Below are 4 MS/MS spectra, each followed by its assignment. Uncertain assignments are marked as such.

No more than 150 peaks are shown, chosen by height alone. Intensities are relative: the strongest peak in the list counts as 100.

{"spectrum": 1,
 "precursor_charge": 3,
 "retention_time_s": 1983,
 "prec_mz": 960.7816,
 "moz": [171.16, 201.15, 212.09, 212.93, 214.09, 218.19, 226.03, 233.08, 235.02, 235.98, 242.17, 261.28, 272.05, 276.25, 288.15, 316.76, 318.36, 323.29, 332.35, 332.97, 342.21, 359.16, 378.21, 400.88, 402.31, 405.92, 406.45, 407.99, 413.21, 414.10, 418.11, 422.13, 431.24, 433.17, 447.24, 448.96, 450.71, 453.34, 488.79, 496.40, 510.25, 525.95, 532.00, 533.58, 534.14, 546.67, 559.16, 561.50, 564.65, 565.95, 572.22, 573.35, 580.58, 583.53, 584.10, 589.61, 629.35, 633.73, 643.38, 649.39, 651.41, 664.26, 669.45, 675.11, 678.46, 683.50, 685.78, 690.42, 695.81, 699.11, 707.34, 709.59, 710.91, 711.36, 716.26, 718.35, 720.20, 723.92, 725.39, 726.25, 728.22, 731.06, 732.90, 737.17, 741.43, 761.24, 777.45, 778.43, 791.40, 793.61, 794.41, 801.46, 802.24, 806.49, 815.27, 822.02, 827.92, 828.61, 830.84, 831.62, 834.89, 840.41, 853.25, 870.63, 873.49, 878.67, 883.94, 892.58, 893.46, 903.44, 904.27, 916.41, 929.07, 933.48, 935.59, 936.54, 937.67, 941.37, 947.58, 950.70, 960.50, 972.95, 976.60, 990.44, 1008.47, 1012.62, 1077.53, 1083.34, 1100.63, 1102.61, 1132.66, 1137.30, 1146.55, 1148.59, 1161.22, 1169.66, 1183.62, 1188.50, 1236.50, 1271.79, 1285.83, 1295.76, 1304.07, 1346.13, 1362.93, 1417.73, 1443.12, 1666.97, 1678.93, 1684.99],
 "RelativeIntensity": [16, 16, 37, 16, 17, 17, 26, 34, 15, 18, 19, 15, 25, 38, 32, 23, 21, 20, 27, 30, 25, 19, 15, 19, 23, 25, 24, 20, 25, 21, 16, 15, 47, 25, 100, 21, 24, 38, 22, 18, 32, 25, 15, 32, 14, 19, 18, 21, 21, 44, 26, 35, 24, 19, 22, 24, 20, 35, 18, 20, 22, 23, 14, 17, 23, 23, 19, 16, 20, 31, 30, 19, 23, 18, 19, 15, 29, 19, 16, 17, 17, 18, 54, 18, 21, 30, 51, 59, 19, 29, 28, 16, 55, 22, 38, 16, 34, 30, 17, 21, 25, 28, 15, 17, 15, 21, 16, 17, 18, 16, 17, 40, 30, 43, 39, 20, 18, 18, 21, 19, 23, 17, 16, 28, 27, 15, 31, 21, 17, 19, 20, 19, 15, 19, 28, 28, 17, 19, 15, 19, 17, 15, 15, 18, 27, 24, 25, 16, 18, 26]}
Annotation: none
Putative IDs: unidentified

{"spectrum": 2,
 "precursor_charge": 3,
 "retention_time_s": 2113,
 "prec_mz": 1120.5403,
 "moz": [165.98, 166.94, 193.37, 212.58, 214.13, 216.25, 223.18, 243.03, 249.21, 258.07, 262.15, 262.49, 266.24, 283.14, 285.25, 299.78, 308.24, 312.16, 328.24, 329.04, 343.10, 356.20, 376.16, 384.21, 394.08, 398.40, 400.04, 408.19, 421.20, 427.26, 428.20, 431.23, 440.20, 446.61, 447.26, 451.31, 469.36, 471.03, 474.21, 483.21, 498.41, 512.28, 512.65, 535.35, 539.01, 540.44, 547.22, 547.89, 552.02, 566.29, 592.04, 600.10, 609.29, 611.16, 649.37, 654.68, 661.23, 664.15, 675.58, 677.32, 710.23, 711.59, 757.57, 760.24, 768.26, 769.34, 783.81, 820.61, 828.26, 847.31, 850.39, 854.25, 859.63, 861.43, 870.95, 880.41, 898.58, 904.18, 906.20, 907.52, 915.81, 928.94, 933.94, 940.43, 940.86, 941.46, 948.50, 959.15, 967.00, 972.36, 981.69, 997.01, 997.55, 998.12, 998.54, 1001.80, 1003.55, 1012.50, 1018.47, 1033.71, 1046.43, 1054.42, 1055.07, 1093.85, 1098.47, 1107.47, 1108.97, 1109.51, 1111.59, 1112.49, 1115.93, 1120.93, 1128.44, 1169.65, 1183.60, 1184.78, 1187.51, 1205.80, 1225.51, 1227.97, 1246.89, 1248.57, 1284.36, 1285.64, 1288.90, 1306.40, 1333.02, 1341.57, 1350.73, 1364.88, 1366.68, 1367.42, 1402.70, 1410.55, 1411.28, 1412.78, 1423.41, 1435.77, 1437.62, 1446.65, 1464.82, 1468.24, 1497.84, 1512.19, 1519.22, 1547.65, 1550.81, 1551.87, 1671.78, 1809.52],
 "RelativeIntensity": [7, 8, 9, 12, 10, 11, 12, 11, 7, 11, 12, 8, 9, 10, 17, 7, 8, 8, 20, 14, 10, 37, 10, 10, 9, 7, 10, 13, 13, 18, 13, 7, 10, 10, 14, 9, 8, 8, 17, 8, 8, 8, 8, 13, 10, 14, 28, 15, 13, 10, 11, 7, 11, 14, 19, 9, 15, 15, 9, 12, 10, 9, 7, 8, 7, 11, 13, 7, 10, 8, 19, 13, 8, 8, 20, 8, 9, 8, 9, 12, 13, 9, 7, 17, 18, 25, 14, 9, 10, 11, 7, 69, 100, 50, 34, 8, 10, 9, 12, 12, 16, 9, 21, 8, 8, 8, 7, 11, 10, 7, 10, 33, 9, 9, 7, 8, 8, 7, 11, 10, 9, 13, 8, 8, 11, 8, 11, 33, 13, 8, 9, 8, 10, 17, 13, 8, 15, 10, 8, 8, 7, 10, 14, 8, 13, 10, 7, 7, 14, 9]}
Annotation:
* 997.01 = y20^2
* 356.20 = b5
* 1341.57 = y26^2
* 427.26 = b6
* 1410.55 = y27^2
* 285.25 = b4
* 540.44 = b7
* 948.50 = y19^2
* 907.52 = y10-18
* 677.32 = b8
* 769.34 = y9
* 214.13 = b3
* 1366.68 = b14
* 1093.85 = y12
* 1446.65 = b15-17
Putative IDs:
1. AAAAAALHNDDDDDPLAFLNEDAPRPAAAAAAAR as its M+1 isotope (very likely, 90%)
Calculated mass: 3357.5974 Da; Share of listed intensity explained: 15%; Protein: Uncharacterized protein (CHLRE_13g566300v5, A0A2K3CZA9); Protein positions: 315-348

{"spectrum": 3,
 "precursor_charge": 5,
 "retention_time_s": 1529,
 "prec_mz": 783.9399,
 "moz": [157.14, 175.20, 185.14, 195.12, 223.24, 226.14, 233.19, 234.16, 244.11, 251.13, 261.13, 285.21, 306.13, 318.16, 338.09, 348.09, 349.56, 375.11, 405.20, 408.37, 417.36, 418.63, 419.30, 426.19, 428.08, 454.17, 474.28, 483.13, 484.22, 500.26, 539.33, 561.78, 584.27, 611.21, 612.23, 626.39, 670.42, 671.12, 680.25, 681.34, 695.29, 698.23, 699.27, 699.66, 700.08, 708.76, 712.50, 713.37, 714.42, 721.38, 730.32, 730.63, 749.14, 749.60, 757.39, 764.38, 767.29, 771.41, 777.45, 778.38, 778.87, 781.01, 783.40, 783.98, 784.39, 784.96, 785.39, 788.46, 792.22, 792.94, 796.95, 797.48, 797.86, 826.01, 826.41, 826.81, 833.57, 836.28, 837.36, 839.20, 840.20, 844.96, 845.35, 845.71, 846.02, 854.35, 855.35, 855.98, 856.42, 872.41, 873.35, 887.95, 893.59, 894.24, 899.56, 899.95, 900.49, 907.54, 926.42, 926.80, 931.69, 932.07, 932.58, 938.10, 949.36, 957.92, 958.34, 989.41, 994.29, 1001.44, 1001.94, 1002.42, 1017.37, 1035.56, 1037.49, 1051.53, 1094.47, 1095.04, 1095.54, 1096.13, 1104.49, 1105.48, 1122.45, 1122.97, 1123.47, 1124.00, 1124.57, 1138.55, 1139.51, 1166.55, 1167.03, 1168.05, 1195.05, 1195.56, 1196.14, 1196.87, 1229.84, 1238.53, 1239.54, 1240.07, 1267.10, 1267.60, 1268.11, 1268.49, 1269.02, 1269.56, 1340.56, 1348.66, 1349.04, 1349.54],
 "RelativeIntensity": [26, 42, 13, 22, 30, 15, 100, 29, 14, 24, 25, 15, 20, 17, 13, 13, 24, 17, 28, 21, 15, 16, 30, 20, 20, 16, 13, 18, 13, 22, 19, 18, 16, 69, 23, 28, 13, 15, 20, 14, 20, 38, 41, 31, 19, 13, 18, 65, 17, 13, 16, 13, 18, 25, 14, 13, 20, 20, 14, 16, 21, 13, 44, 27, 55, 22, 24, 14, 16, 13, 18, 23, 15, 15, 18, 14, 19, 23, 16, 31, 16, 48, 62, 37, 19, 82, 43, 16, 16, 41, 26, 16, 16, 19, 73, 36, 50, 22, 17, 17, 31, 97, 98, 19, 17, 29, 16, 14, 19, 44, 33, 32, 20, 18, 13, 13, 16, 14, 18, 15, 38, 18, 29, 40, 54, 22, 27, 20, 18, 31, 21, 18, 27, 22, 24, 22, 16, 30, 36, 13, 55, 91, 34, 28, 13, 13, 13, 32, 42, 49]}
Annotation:
* 932.07 = y28^3
* 1267.60 = y13
* 854.35 = b10-18
* 899.56 = y27^3
* 611.21 = b7
* 713.37 = y7
* 845.35 = y26^3
* 1267.10 = y26^2
* 1123.47 = y22^2
* 855.35 = b10-18 isotope
* 175.20 = y1
* 1349.04 = y27^2
* 872.41 = b10
* 698.23 = b8
* 1001.94 = y20^2
* 1238.53 = y25^2
* 1122.45 = b12
* 626.39 = y6
* 873.35 = b10 isotope
* 612.23 = b7 isotope
* 907.54 = y9
* 195.12 = b2
* 680.25 = b8-18
* 767.29 = b9-18
* 1138.55 = y12
* 426.19 = b5
* 1017.37 = b11-18
* 994.29 = y10
* 539.33 = y5
* 1035.56 = b11 or b22-18^2
* 1139.51 = y12 isotope
* 483.13 = b6
* 714.42 = y7 isotope
* 1094.47 = y21^2 or a12
* 1051.53 = y11
Putative IDs:
1. HGSGSGQSSSYSPYGSGSGWSSSRGPYESGSGHSSGLGHR as its M+1 isotope (very likely, 90%)
Calculated mass: 3913.6661 Da; Share of listed intensity explained: 33%; Protein: Hornerin (HRNR, Q86YZ3); Protein positions: 2424-2463

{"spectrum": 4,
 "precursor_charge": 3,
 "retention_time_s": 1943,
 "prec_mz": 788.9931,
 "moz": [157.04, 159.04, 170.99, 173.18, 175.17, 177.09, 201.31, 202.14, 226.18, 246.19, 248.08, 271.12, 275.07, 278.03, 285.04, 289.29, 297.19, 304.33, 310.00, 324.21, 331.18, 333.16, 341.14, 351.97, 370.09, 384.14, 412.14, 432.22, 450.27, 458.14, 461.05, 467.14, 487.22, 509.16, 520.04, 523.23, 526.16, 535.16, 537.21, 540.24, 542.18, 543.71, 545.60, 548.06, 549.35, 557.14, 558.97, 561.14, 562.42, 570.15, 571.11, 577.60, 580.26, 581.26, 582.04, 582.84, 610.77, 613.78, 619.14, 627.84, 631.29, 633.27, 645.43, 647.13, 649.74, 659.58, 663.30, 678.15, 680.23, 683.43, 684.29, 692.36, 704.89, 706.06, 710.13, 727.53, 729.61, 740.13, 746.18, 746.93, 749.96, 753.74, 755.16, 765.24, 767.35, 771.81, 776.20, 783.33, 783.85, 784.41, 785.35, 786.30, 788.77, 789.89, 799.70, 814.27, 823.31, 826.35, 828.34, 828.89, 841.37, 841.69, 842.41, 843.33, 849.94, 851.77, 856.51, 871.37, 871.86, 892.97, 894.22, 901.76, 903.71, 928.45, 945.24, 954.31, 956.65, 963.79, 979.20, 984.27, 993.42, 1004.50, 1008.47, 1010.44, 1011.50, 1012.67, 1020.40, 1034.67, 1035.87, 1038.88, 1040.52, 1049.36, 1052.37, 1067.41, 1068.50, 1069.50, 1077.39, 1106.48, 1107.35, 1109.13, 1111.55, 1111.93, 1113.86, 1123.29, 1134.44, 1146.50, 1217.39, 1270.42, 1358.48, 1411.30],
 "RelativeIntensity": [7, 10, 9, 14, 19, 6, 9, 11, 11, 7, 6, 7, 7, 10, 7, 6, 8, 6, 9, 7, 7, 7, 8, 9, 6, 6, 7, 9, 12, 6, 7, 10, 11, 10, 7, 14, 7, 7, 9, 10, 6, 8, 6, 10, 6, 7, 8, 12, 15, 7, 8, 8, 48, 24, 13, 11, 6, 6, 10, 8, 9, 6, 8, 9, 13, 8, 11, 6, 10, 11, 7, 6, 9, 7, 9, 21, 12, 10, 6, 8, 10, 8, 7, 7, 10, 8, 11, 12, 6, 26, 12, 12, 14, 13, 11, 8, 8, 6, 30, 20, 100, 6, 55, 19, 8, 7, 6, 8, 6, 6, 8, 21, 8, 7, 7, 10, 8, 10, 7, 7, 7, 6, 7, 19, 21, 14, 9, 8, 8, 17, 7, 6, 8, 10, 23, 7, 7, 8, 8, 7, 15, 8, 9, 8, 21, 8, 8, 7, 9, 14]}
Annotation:
* 175.17 = y1
* 1111.55 = y25^2
* 663.30 = y8-17
* 509.16 = y5
* 680.23 = y8
* 1358.48 = y16
* 871.37 = b20^2
* 289.29 = y3
* 384.14 = b5-18
Putative IDs:
1. AAGTTDM(+15.99)LDGGDDGGGGGYGGGGYGGR as its M+1 isotope (long shot, 35%)
2. DGGGGGGGGGGGGGGGGGGDSGTEEALASSR as its M+1 isotope (long shot, 20%)
Another sequence also explains some of the peaks.

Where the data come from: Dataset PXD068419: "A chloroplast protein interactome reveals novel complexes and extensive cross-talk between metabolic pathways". The biological material was derived from Chlamydomonas reinhardtii. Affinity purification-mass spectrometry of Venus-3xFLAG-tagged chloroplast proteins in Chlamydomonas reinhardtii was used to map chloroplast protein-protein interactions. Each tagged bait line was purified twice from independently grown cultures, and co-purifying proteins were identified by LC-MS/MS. Cryo-ground cells, digitonin solubilization, anti-FLAG magnetic bead pull-down with 3xFLAG peptide elution, short SDS-PAGE, in-gel trypsin digestion; nanoLC C18 30-min gradient, Orbitrap Fusion Lumos DDA positive mode, HCD ion-trap MS2. Proteolysis was carried out with trypsin. The measurements were made on Orbitrap Fusion Lumos. MS2 resolution: low (0.5 m/z tolerance).